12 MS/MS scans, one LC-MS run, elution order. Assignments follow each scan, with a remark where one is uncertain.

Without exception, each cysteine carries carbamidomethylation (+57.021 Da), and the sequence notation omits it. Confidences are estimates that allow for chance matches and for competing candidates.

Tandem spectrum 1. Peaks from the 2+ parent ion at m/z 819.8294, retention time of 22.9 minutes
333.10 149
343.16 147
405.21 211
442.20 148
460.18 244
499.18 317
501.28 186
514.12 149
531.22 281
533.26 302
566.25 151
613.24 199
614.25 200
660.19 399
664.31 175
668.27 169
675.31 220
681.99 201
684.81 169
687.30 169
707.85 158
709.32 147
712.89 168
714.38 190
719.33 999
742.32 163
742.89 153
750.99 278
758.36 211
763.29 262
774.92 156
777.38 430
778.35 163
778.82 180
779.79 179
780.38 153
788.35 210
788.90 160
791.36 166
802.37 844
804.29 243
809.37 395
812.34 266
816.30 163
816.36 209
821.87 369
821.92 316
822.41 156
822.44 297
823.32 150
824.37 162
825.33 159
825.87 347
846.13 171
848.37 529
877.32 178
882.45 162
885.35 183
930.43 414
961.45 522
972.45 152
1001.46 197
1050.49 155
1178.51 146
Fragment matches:
* 405.21 = y(3) +TER
* 533.26 = y(5) +GA
* 719.33 = y(7) +GE
* 848.37 = y(8) +E
* 961.45 = y(9) +L
* 1178.51 = y(11) +GC
* 660.19 = b(6)-H2O
Best match: ESEDGCLEGEGATER (highly likely, 90%)
Modified residues: only the fixed ones
Intensity explained: 20%
Precursor neutral mass: 1637.644 Da
Order taken from the database: E1-D4, G5-C6, G9-E10, G11-A12, T13-R15

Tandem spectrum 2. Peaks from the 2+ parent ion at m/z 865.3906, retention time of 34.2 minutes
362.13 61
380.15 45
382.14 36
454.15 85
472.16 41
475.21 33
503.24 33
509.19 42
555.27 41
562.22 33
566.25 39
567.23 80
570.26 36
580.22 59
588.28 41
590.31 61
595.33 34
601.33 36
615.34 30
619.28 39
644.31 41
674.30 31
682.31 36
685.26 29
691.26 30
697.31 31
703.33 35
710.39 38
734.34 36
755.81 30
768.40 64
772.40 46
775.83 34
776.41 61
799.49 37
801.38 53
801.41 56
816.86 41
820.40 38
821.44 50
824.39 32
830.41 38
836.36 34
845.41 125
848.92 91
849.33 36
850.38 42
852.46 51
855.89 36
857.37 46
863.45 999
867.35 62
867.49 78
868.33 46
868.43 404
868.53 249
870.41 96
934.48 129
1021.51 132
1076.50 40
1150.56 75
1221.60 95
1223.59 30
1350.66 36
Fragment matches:
* 590.31 = y(5)
* 776.41 = y(7) +SV
* 863.45 = y(8) +S
* 934.48 = y(9) +A
* 1021.51 = y(10) +S
* 1150.56 = y(11) +E
* 1221.60 = y(12) +A
* 380.15 = b(3) +DYT
* 509.19 = b(4) +E
* 580.22 = b(5) +A
* 867.35 = b(8) +ESA
* 362.13 = b(3)-H2O
* 562.22 = b(5)-H2O
* 691.26 = b(6)-H2O
* 849.33 = b(8)-H2O
Best match: DYTEAESASSVSQIDK (almost certain, 99%)
Modified residues: none
Intensity explained: 41%
Precursor neutral mass: 1728.767 Da
Order taken from the database: D1-T3, S10-V11, S12-K16

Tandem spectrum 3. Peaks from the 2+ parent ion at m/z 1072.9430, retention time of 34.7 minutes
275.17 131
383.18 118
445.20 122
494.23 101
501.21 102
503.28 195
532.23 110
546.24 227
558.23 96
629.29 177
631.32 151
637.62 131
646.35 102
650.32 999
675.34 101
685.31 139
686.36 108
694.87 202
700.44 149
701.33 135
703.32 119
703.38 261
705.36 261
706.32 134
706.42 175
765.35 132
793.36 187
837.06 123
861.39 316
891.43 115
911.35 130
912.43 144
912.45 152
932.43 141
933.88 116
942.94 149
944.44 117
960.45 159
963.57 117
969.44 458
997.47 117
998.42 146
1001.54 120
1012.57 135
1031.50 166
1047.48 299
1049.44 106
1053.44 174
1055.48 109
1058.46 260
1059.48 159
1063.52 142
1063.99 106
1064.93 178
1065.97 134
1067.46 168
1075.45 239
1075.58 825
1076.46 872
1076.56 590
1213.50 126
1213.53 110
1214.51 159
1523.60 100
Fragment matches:
* 275.17 = y(2) +QK
* 503.28 = y(4) +DI
* 861.39 = y(7) +DDQ
* 960.45 = y(8) +V
* 1031.50 = y(9) +A
* 1523.60 = y(13)
Best match: SIEYEDDDM[Oxidation]AVDDQDIQK (highly likely, 90%)
Modified residues: oxidation on M9
Intensity explained: 8%
Precursor neutral mass: 2143.871 Da
Order taken from the database: S1-E5, D6-M9, D12-Q14, D15-I16, Q17-K18

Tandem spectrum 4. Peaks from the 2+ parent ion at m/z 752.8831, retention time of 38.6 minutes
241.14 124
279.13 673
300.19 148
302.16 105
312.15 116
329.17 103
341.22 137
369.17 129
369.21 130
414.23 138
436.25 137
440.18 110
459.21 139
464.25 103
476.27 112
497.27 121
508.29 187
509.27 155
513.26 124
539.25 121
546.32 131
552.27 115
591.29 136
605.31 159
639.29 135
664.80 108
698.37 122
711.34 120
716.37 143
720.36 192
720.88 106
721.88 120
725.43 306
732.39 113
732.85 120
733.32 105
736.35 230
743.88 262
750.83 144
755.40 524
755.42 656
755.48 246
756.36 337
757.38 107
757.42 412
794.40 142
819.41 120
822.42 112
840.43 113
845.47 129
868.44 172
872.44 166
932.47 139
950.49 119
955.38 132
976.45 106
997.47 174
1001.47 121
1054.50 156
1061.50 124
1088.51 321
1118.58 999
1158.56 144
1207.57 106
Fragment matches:
* 508.29 = y(4)
* 950.49 = y(8)
* 1118.58 = y(10) +PA
* 868.44 = b(8)
* 997.47 = b(9) +E
* 732.39 = y(6)-H2O
* 932.47 = y(8)-H2O
* 369.17 = b(3)-H2O
* 743.88 = precursor-H2O++
Best match: EEKPAEALEVFSR (highly likely, 90%)
Modified residues: none
Intensity explained: 19%
Precursor neutral mass: 1503.752 Da
Order taken from the database: E1-K3, P4-A5, E6-L8, V10-R13

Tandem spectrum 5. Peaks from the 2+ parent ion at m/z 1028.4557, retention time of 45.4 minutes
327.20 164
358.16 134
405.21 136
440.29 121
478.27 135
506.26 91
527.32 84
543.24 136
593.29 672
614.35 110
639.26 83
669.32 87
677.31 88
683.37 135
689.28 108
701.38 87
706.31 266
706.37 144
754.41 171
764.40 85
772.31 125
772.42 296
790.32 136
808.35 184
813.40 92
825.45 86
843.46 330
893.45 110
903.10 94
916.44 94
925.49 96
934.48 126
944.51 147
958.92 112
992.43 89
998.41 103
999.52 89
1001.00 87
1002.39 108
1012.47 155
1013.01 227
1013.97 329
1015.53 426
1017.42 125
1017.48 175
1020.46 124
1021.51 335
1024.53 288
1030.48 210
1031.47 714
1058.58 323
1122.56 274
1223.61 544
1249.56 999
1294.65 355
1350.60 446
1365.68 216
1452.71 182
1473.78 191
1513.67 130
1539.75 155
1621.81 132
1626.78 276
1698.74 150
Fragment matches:
* 478.27 = y(4)
* 593.29 = y(5) +D
* 706.37 = y(6) +L
* 1249.56 = y(11)
* 1350.60 = y(12) +T
* 1513.67 = y(13) +Y
* 1698.74 = y(15) +AN
* 358.16 = b(3) +DEI
* 543.24 = b(5) +AN
* 706.31 = b(6) +Y
* 689.28 = b(6)-NH3
* 790.32 = b(7)-NH3
Best match: DEIANYTPSDEDLDYPAK (highly likely, 90%)
Modified residues: none
Intensity explained: 27%
Precursor neutral mass: 2054.897 Da
Order taken from the database: D1-I3, A4-N5, P8-D12, Y15-K18

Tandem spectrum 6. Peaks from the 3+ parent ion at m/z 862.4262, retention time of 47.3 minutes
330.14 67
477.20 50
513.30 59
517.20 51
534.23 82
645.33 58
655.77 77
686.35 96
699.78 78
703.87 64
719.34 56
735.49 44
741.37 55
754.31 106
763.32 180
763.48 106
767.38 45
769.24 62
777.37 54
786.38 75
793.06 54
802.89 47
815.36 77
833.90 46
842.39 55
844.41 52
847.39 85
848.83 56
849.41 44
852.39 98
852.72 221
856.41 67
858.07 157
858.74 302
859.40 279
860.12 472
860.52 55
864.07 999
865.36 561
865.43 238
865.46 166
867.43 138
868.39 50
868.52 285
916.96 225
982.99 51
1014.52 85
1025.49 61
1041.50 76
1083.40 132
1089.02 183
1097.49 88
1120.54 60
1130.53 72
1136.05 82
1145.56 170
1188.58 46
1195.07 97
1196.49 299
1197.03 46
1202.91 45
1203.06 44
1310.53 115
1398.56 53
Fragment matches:
* 786.38 = y(14)++
* 686.35 = b(6)
* 1014.52 = b(9) +SLQ
* 1136.05 = b(20)++
* 777.37 = y(14)-H2O++
Best match: TDRVDVSLQPEELDAM[Oxidation]ENVLPAK (about even, 60%); or none of these (about even, 40%)
Precursor neutral mass: 2584.257 Da

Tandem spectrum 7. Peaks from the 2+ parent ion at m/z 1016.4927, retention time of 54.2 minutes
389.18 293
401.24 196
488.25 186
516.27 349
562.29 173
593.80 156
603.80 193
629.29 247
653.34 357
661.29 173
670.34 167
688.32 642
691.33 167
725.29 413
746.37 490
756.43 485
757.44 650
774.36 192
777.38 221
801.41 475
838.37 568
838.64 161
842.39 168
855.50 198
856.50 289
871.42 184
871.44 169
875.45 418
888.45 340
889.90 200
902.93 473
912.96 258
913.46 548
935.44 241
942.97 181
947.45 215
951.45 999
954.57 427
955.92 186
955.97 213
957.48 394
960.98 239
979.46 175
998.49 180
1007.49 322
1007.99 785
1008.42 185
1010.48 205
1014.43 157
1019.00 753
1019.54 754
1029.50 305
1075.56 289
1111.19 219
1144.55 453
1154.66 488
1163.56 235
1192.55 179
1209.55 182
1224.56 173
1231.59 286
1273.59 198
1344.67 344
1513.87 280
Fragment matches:
* 688.32 = y(6)
* 801.41 = y(7) +L
* 1029.50 = y(9) +DI
* 1144.55 = y(10) +D
* 1273.59 = y(11) +E
* 888.45 = b(7)
* 1231.59 = b(10) +DDI
* 1344.67 = b(11) +L
* 629.29 = b(5)-NH3
* 871.42 = b(7)-NH3
* 1007.49 = precursor-H2O++
* 1007.99 = precursor-NH3++
Best match: QFIQELEDDILPSEAER (highly likely, 90%)
Modified residues: none
Intensity explained: 22%
Precursor neutral mass: 2030.971 Da
Order taken from the database: Q1-L6, D9-I10, P12-R17
Looks chimeric with: VITSDPYVTVVVPQATLAR (2+), giving b(4) 401.24, b(5) 516.27, y(7) 756.43, b(8) 875.45, y(9) 954.57, b(10) 1075.56, y(14) 1513.87

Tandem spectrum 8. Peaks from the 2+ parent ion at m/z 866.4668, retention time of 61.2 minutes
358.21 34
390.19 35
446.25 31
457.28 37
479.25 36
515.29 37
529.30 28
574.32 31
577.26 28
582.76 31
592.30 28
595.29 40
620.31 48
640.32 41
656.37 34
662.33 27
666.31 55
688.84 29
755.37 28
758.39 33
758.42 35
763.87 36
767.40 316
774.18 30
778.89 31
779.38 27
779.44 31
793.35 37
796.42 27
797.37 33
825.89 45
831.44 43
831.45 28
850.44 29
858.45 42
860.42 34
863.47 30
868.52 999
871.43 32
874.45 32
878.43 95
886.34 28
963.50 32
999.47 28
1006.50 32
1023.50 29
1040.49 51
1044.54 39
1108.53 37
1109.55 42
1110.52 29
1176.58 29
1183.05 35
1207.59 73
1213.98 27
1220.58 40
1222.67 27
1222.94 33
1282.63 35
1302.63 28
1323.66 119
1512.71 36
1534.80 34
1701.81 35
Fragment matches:
* 529.30 = y(5)
* 878.43 = y(8) +DFS
* 1176.58 = y(12)
* 1323.66 = y(13) +F
* 662.33 = y(13)++
* 767.40 = y(15)++ +PI
* 860.42 = y(8)-H2O
* 758.39 = y(15)-H2O++
Best match: VVPIFAGGLDFSGPVEK (highly likely, 90%)
Modified residues: none
Intensity explained: 19%
Precursor neutral mass: 1730.919 Da
Order taken from the database: P3-I4, A6-L9, D10-S12, G13-K17

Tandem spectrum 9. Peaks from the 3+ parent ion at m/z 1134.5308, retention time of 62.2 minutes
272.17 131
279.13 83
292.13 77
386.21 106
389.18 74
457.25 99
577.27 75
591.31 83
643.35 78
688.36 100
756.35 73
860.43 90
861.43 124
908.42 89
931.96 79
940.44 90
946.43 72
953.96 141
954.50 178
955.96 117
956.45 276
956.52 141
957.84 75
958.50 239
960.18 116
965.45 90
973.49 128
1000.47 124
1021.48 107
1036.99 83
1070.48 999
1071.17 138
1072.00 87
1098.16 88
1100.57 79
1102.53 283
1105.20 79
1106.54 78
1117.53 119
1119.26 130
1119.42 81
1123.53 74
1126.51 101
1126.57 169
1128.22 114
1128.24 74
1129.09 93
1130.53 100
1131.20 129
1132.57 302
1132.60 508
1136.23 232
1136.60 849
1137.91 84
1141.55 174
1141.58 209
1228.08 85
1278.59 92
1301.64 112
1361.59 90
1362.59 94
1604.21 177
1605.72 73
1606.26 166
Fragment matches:
* 272.17 = y(2) +PR
* 386.21 = y(3) +N
* 457.25 = y(4) +A
* 643.35 = y(6) +SV
* 973.49 = y(10)
* 1102.53 = y(11) +E
* 1036.99 = y(21)++
* 958.50 = b(8)
* 956.45 = y(10)-NH3
* 1141.55 = y(12)-H2O
Best match: VVEM[Oxidation]QEILDQQLAEEAAEAEGEGAMASVANPR (highly likely, 90%)
Modified residues: oxidation on M4
Intensity explained: 17%
Precursor neutral mass: 3400.571 Da
Order taken from the database: V1-L8, D9-Q11, L12-G21, G23-A26, S27-V28, P31-R32

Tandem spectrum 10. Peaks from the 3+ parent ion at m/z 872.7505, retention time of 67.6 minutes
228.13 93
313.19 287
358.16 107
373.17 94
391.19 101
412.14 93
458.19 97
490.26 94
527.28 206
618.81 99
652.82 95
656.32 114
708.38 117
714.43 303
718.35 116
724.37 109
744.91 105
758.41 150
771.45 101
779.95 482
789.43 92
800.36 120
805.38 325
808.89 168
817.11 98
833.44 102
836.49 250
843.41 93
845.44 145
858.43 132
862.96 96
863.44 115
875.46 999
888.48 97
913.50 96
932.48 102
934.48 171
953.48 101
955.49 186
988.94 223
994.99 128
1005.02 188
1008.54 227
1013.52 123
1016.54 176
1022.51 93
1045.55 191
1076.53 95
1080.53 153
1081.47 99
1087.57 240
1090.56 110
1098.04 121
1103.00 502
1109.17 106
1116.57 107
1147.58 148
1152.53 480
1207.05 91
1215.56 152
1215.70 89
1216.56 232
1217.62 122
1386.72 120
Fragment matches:
* 1081.47 = y(9)
* 988.94 = y(16)++
* 1103.00 = y(18)++ +DL
* 1152.53 = y(19)++ +V
* 1216.56 = y(20)++ +Q
* 313.19 = b(3) +AIQ
* 527.28 = b(5) +VD
Best match: AIQVDLDDLFNYKDESEEFLGR (highly likely, 90%)
Modified residues: none
Intensity explained: 19%
Precursor neutral mass: 2615.230 Da
Order taken from the database: A1-I2, D7-K13, D14-R22

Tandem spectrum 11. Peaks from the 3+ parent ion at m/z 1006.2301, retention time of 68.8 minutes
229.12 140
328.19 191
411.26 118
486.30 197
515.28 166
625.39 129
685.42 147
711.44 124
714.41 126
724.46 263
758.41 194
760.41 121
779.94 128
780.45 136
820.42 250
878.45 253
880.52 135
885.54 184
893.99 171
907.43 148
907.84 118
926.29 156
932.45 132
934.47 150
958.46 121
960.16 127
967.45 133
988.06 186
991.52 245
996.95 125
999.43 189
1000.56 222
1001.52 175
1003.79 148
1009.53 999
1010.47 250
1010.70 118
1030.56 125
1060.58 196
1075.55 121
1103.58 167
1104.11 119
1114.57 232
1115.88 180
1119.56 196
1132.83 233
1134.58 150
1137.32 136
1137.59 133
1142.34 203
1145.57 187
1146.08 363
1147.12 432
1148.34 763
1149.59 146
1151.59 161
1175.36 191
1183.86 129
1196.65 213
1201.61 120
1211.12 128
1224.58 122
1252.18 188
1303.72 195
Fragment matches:
* 988.06 = y(17)++
* 1147.12 = y(21)++
* 1196.65 = y(22)++ +V
* 1303.72 = y(24)++ +TL
* 411.26 = b(4)
* 625.39 = b(6) +TL
* 724.46 = b(7) +V
* 880.52 = b(9)-H2O
* 1075.55 = b(21)-H2O++
* 1000.56 = precursor-NH3+++
Best match: SPLLTLVSSGSPEQSYAILSHLHLLVVR (about even, 60%); or none of these (about even, 40%)
Precursor neutral mass: 3015.668 Da

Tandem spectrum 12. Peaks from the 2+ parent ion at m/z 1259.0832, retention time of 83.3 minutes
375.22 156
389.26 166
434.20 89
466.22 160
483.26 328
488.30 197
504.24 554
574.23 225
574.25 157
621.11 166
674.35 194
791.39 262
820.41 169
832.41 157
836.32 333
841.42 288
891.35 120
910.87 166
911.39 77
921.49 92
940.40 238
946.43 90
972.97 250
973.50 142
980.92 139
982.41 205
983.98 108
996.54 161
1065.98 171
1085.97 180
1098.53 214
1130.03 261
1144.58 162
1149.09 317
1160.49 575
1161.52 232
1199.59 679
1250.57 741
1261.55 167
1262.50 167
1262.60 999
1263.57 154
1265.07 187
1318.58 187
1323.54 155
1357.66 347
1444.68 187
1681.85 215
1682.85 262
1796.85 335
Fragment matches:
* 504.24 = y(4)
* 674.35 = y(6) +AV
* 973.50 = y(9) +DLA
* 1199.59 = y(11) +PE
* 1357.66 = y(13) +GT
* 1681.85 = y(16) +PNL
* 841.42 = y(16)++
* 1796.85 = y(17) +D
* 1130.03 = y(20)++ +WEF
* 574.23 = b(4)
* 836.32 = b(6) +FD
* 1160.49 = b(9) +PNL
* 1318.58 = b(11) +GT
* 832.41 = y(16)-H2O++
* 1250.57 = precursor-NH3++
* 483.26 = int. PNLGT
* 1682.85 = y(16) isotope
Best match: [Gln->pyro-Glu]-QFWEFDPNLGTPEDLAAVEEAR (highly likely, 90%)
Modified residues: cyclisation to pyroglutamate on the N-terminus
Intensity explained: 47%
Precursor neutral mass: 2516.152 Da
Order taken from the database: Q1-F2, W3-E4, P7-L9, G10-T11, P12-E13, D14-A16, A17-V18, E19-R22

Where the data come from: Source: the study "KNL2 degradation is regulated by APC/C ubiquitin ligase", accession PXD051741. Sample organism: Arabidopsis thaliana. Experimental condition: extract: IgG bead affinity purification, in-gel tryptic digest. Protein digestion was performed with trypsin. The instrument was maXis.